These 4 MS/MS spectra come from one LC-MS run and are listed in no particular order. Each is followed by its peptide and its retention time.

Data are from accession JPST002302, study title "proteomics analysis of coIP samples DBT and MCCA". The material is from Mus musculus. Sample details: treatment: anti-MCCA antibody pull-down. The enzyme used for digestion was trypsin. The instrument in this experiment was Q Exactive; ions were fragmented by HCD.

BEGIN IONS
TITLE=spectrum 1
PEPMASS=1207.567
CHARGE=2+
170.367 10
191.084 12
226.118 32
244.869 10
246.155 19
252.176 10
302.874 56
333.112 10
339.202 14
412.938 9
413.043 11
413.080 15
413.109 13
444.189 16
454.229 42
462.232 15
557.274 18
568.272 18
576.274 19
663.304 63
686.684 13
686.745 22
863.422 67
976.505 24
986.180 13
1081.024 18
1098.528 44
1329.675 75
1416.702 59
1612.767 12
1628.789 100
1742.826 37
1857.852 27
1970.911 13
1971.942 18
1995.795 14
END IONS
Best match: M[Oxidation]APQLDNPDSPQQISISNSEAR (0.99)
Peak labels:
ion	m/z
y15	1628.789
y12	1329.675
y8	863.422
y6	663.304
y13	1416.702
y20++	1098.528
internal-PQLD	454.229
y16	1742.826
internal-PQ	226.118
y17	1857.852
y9	976.505
y5	576.274
y2	246.155
internal-PQLDN	568.272
b5	557.274
b4	444.189
y4	462.232
internal-PQL	339.202
a2	191.084
RT: 19.2 min

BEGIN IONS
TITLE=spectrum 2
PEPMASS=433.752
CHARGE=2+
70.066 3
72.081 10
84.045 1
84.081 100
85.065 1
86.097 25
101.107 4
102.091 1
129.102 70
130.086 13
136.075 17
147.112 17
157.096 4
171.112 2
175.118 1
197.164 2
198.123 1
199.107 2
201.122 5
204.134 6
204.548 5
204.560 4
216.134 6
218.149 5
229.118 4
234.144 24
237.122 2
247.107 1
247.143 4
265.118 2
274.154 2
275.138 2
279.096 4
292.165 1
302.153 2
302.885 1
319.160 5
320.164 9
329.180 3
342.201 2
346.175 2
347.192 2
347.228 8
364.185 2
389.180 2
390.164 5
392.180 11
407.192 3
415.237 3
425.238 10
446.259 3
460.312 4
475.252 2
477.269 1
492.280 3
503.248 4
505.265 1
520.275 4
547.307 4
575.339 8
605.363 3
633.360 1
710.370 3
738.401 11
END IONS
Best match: KYDIISK (0.99)
Peak labels:
ion	m/z
immonium K-NH3	84.081
y1-H2O	129.102
immonium L/I	86.097
y2	234.144
immonium Y	136.075
y1	147.112
y1-NH3	130.086
y6	738.401
internal-YDI	392.180
precursor-NH3++	425.238
y5	575.339
y3	347.228
y2-H2O	216.134
b3-NH3	390.164
y4	460.312
a1	101.107
b4-NH3	503.248
b4	520.275
b3	407.192
a5	605.363
a4	492.280
b2-NH3	275.138
b2-H2O	274.154
internal-DII	342.201
b3-H2O	389.180
b5	633.360
b2	292.165
internal-YDII	505.265
Probable second peptide in the scan: GVYTVEAK/2 at m/z 433.73, with b2 157.096, y2 218.149, y3 347.192, y4 446.259, y5 547.307, y6 710.370
RT: 10.0 min

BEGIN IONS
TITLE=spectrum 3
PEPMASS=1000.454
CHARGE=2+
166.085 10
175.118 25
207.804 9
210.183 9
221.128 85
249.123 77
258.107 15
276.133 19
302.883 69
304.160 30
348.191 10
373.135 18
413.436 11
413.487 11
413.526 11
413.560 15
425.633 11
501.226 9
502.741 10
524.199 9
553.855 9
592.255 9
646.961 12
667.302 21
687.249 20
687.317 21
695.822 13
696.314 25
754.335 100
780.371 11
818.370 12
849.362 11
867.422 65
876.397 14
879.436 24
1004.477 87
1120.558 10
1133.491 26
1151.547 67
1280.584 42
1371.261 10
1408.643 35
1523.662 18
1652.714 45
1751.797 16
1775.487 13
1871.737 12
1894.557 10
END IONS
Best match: TFVEDQEFHISSFEER (0.99)
Peak labels:
ion	m/z
y6	754.335
y8	1004.477
a2	221.128
b2	249.123
y9	1151.547
y7	867.422
y13	1652.714
y10	1280.584
y11	1408.643
y2	304.160
b9	1133.491
y1	175.118
y11-NH3++	696.314
y5	667.302
y12	1523.662
internal-EDQ	373.135
y14	1751.797
internal-QE	258.107
y14++	876.397
y11-H2O++	695.822
b7	849.362
y8++	502.741
b3	348.191
b5	592.255
RT: 26.0 min

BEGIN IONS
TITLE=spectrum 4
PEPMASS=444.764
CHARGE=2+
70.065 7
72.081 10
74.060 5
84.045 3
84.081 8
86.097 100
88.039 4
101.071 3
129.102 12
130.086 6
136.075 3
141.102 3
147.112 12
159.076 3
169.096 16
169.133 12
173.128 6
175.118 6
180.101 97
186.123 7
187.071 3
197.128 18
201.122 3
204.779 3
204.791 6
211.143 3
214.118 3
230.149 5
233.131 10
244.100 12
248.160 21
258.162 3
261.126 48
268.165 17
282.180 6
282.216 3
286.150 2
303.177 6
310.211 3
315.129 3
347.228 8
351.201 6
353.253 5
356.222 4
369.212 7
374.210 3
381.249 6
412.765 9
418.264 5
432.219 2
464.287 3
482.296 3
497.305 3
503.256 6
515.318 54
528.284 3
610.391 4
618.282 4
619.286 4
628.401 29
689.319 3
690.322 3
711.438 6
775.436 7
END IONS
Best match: LM[Oxidation]IPAVTK (0.99)
Peak labels:
ion	m/z
immonium L/I	86.097
y5	515.318
b2	261.126
y6	628.401
y2	248.160
b2-CH4SO	197.128
internal-PAV	268.165
internal-PA	169.096
y1	147.112
y1-H2O	129.102
a2	233.131
immonium V	72.081
precursor-CH4SO++	412.765
y3	347.228
immonium K-NH3	84.081
immonium P	70.065
y7	775.436
internal-PAVT	369.212
internal-IPA	282.180
y1-NH3	130.086
internal-IPAV	381.249
y7-CH4SO	711.438
immonium T	74.060
y2-H2O	230.149
y4	418.264
y6-H2O	610.391
b3	374.210
y5++	258.162
b3-CH4SO	310.211
internal-PA-CO	141.102
y5-H2O	497.305
internal-IP	211.143
y4-NH3++	201.122
Probable second peptide in the scan: NVQDAIADAEQR/3 at m/z 443.88, with y1 175.118, b2 214.118, y2 303.177, y3 432.219, y4 503.256, y5 618.282, y6 689.319
RT: 18.0 min